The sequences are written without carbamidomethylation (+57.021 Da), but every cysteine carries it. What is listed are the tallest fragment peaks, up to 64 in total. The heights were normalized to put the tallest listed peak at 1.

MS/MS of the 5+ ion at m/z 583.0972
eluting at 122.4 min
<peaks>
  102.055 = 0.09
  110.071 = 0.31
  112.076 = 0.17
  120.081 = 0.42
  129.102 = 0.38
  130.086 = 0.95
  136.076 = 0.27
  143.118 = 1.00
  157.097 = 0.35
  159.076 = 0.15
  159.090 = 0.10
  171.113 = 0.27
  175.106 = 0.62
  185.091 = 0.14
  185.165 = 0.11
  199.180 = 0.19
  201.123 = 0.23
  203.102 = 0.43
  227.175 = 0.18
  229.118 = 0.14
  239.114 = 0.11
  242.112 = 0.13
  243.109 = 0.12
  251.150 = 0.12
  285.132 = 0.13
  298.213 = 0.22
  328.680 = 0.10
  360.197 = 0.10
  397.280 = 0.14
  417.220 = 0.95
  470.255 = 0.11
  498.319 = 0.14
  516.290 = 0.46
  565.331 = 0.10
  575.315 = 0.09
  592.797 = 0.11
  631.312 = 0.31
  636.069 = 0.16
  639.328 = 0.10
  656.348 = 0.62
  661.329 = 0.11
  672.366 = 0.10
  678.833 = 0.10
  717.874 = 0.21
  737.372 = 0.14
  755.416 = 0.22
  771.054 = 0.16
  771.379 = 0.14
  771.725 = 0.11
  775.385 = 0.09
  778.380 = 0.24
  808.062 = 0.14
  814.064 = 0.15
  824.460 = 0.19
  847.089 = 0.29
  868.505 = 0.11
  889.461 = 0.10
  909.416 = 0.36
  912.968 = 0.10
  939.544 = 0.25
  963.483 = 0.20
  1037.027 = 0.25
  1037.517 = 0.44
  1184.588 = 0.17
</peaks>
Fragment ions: y3 = 360.197, y4 = 417.220, y5 = 516.290, y6 = 631.312, y7 = 778.380, y8 = 909.416, y9 = 1037.517, y10 = 1184.588, y10++ = 592.797, y11++ = 661.329, y12++ = 717.874, y13++ = 775.385, y15++ = 912.968, y16++ = 963.483, y17++ = 1037.027, y18+++ = 737.372, y19+++ = 771.054, y20+++ = 814.064, y21+++ = 847.089, b2 = 203.102, b2-H2O = 185.091, b3-H2O = 242.112, a2 = 175.106, int(VG-CO) = 129.102, int(GI-CO) = 143.118, int(VG) = 157.097, int(TG) = 159.076, int(GI) = 171.113, int(VE-CO) = 201.123, int(VE) = 229.118, int(TH) = 239.114, int(GGQ) = 243.109, int(LH) = 251.150, int(HF) = 285.132, immonium E = 102.055, immonium H = 110.071, immonium F = 120.081
Suggested sequence: TTGIVETHFTFKDLHFKMFDVGGQR
Est. probability: 0.99
Modified residues: none
Formula: C133H199N35O37S
Monoisotopic mass: 2910.4487 Da
Mass error: +0.3 ppm
Stretches of unproven order: G3-I4, F11-K12, G23-R25

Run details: The analysed material came from Mus musculus. Sample details: genotype: wild type; material: spleen; extract: integral membrane fraction (carbonate-extracted); time: adult. Digestion: trypsin.